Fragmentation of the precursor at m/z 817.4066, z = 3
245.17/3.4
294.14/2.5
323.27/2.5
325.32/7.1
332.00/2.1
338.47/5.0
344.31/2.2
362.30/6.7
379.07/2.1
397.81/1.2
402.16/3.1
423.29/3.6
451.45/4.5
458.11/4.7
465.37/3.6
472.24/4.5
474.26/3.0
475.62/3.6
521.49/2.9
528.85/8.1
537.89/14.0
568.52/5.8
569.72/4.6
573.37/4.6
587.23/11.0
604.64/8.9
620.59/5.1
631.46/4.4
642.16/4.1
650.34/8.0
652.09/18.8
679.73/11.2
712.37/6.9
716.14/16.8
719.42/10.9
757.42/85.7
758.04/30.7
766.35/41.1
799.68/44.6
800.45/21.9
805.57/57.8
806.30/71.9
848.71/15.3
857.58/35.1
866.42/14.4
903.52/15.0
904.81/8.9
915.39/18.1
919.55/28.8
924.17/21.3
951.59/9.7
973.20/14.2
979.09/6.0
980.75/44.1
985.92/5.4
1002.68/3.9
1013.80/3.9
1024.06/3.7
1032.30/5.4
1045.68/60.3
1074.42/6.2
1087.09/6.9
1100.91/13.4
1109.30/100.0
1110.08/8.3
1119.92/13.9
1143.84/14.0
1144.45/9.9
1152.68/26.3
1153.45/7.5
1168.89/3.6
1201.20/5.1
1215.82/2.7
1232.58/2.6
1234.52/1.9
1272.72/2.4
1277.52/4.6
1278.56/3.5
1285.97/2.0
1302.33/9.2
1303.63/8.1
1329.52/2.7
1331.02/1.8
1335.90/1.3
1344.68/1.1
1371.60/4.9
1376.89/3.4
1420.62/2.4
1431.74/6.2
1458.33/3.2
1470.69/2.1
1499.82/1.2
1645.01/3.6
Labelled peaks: 719.42 [y6]; 806.30 [y7 +S]; 919.55 [y8 +L]; 1277.52 [y11 +EQT]; 1376.89 [y12 +V]; 1074.42 [b9]; 537.89 [b9++]; 652.09 [b11++ +VE]; 716.14 [b12++ +Q]; 766.35 [b13++ +T]; 1645.01 [b14 +L]; 866.42 [b15++ +S]; 924.17 [b16++ +D]; 980.75 [b17++ +L]; 1109.30 [b19++ +EQ]; 1152.68 [b20++ +S]; 474.26 [y4-NH3]; 757.42 [b13-H2O++]; 857.58 [b15-H2O++]; 1143.84 [b20-H2O++]; 587.23 [b10++ or y5-NH3]; 915.39 [b16-NH3++ or b16-H2O++]; 1278.56 [y11 M+1]
Proposed sequence: (+42.01)-HLSDHLSELVEQTLSDLEQSK
Match probability: 40%
Measured neutral mass: 2449.198 Da

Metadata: The sample was taken from Homo sapiens. Recorded for this sample: strain: MCF-7; material: cells; extract: immunoprecipitate, in-gel trypsin digest. Protein cleavage by trypsin. Low-resolution MS/MS; allow 0.5 m/z on fragment masses.